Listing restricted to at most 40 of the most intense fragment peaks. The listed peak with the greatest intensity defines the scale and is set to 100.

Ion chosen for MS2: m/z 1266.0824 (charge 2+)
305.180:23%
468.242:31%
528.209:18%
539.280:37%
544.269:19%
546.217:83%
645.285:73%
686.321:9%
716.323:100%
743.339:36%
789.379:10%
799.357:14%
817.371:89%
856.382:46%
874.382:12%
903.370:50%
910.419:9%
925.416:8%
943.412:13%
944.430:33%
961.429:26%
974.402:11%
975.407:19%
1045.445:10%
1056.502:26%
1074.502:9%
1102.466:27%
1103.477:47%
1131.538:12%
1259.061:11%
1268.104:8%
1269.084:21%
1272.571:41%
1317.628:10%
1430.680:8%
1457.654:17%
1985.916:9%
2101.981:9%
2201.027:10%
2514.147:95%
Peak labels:
| m/z | ion |
|---|---|
| 305.180 | y3 +TGK |
| 468.242 | y4 +Y |
| 539.280 | y5 +A |
| 686.321 | y6 +M[Oxidation] |
| 743.339 | y7 +G |
| 903.370 | y8 +C[Carbamidomethyl] |
| 974.402 | y9 +A |
| 1045.445 | y10 +A |
| 1102.466 | y11 +G |
| 1272.571 | y13 +GL |
| 1457.654 | y15 +GQ |
| 1985.916 | y21 |
| 546.217 | b5 |
| 645.285 | b6 +V |
| 716.323 | b7 +A |
| 817.371 | b8 +T |
| 874.382 | b9 +G |
| 961.429 | b10 +S |
| 1074.502 | b11 +L |
| 1131.538 | b12 +G |
| 528.209 | b5-H2O |
| 799.357 | b8-H2O |
| 856.382 | b9-H2O |
| 943.412 | b10-H2O |
| 1056.502 | b11-H2O |
| 789.379 | a8 |
Sequence: [Gln->pyro-Glu]-QAFTDVATGSLGQGLGAAC[Carbamidomethyl]GM[Oxidation]AYTGK - very strong, 99%
Chemical formula: C107H167N29O38S2
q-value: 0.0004
Taxon: Mus musculus

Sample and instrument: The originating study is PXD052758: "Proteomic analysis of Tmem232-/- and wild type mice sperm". Organism of origin: Mus musculus. Recorded for this sample: material: sperm from caudal epididymis; time: 8 weeks old; multiplexed genotypes: Tmem232 knockout and wild type. The peptides come from proteins digested with trypsin. The instrument was timsTOF Pro. Note that fragments of known charge are reported as if singly charged.